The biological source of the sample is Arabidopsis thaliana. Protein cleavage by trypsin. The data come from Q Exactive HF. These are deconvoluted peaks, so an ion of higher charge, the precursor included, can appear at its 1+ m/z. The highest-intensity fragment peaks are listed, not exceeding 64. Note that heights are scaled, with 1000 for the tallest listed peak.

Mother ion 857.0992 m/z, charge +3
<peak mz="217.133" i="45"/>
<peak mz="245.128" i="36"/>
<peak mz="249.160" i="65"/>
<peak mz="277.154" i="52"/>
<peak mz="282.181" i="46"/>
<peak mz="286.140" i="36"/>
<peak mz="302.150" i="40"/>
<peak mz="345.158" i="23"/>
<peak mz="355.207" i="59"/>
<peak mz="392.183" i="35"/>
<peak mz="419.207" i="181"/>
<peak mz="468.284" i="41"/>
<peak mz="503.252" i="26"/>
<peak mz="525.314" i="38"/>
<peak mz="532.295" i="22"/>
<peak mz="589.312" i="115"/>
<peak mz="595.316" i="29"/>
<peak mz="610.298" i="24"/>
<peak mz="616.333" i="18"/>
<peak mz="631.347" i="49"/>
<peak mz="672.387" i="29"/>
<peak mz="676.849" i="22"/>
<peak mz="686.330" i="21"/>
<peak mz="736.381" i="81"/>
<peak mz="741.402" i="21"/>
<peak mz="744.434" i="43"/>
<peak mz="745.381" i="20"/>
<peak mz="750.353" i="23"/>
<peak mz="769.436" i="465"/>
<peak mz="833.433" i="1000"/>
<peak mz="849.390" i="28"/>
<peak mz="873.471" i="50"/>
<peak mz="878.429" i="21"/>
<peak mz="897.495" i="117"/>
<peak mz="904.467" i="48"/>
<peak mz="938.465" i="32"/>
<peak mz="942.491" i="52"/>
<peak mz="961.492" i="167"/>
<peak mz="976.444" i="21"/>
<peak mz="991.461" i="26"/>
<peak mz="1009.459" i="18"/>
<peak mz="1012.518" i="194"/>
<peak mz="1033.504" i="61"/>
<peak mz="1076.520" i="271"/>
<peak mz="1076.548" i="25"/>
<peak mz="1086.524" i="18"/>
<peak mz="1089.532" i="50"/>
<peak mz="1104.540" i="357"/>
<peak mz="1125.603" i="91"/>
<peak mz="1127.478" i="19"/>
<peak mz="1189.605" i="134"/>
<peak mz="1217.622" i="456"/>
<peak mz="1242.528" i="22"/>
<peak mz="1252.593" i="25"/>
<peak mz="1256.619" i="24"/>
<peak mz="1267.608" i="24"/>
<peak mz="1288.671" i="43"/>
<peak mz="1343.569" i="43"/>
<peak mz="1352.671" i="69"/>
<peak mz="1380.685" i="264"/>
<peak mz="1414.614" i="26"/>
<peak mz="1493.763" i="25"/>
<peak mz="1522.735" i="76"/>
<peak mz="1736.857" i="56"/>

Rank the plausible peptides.
1. KPELYIEC[+57.0215]ALYIDGAPFGLPM[+15.9949]R (prob. 99%)

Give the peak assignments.
833.433 y7, 769.436 y7-CH4SO, 1217.622 b10, 1104.540 b9, 1076.520 y10, 1380.685 b11, 1012.518 y10-CH4SO, 419.207 y3, 961.492 y9, 1189.605 y11, 897.495 y9-CH4SO, 589.312 y5, 1125.603 y11-CH4SO, 736.381 y6, 1352.671 y12, 249.160 internal LY-CO, 1033.504 b8, 355.207 y3-CH4SO, 1736.857 b15, 277.154 internal LY, 873.471 b7, 631.347 b5, 904.467 y8, 217.133 internal PF-CO, 1288.671 y12-CH4SO, 744.434 b6, 468.284 b4, 302.150 internal PFG, 525.314 y5-CH4SO, 286.140 internal IDG, 245.128 internal PF, 392.183 internal YID, 672.387 y6-CH4SO, 503.252 internal PELY, 1493.763 b12, 1076.548 a9, 345.158 internal C[+57.0215]AL, 532.295 y4, 745.381 internal PELYIE, 1086.524 b9-H2O, 616.333 internal PELYI

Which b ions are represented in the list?
b4, b5, b6, b7, b8, b9, b10, b11, b12 and b15.

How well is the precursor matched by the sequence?
Theoretical m/z = 857.0992, thus error = 0.0 ppm.

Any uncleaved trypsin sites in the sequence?
None were missed.